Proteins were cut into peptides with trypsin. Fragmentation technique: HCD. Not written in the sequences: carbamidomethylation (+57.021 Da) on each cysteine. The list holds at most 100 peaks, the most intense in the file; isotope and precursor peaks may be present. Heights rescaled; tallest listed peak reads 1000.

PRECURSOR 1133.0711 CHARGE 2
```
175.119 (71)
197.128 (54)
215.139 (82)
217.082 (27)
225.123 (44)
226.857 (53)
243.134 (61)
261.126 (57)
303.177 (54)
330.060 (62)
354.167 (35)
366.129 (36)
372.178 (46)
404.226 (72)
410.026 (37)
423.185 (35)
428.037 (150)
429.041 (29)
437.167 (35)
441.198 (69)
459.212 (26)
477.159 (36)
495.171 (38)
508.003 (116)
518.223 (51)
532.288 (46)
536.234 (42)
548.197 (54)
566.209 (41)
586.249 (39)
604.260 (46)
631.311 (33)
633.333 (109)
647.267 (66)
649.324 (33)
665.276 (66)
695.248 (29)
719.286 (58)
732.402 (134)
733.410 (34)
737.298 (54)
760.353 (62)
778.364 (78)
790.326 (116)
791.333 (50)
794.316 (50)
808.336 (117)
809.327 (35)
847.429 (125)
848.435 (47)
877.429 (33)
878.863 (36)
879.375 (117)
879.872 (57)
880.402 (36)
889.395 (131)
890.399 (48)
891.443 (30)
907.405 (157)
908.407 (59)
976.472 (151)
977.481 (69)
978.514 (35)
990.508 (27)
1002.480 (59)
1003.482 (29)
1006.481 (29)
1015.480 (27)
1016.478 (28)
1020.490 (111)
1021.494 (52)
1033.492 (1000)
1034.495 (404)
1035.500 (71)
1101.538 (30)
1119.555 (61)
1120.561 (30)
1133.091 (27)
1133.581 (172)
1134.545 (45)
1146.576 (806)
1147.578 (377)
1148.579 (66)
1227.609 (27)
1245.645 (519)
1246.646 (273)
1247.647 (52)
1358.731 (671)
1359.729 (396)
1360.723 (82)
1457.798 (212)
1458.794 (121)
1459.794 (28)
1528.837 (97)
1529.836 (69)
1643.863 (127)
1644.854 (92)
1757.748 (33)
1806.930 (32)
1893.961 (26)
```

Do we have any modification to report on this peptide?
No modifications to list.

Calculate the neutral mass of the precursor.
Neutral mass = 2 × (m/z − 1.00728) = 2264.128 Da.

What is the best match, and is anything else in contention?
EIESYDAVLVLGEDVTQTGAR
Conf.: 0.99

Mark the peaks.
y1 = 175.12, a2 = 215.14, ES internal = 217.08, b2-H2O = 225.12, b2 = 243.13, y3 = 303.18, b3-H2O = 354.17, SYD internal = 366.13, b3 = 372.18, y4 = 404.23, SYDA internal = 437.17, b4-H2O = 441.20, b4 = 459.21, ESYD internal = 495.17, y5 = 532.29, b5-H2O = 604.26, y6 = 633.33, b6-H2O = 719.29, y7 = 732.40, y7 isotope = 733.41, b6 = 737.30, b7-H2O = 790.33, b7-H2O isotope = 791.33, b7 = 808.34, y8 = 847.43, y8 isotope = 848.44, b8-H2O = 889.40, b8-H2O isotope = 890.40, b8 = 907.41, b8 isotope = 908.41, y9 = 976.47, y9 isotope = 977.48, b9-H2O = 1002.48, b9-H2O isotope = 1003.48, y10-H2O = 1015.48, y10-H2O isotope = 1016.48, b9 = 1020.49, b9 isotope = 1021.49, y10 = 1033.49, y10 isotope = 1034.50, y10 2nd isotope = 1035.50, b10 = 1119.56, b10 isotope = 1120.56, y11 = 1146.58, y11 isotope = 1147.58, y11 2nd isotope = 1148.58, y12 = 1245.65, y12 isotope = 1246.65, y12 2nd isotope = 1247.65, y13 = 1358.73, y13 isotope = 1359.73, y13 2nd isotope = 1360.72, y14 = 1457.80, y14 isotope = 1458.79, y14 2nd isotope = 1459.79, y15 = 1528.84, y15 isotope = 1529.84, y16 = 1643.86, y16 isotope = 1644.85, y17 = 1806.93, y18 = 1893.96

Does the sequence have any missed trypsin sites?
No, none.

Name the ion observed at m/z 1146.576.
Assignment for m/z 1146.576: y11, i.e. the last 11 residues (LGEDVTQTGAR), charge 1+.

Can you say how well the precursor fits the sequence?
Theoretical m/z 1133.0659; mass error +4.6 ppm.

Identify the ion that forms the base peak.
You are looking at y10 at m/z 1033.492, which corresponds to the last 10 residues (GEDVTQTGAR), charge 1+.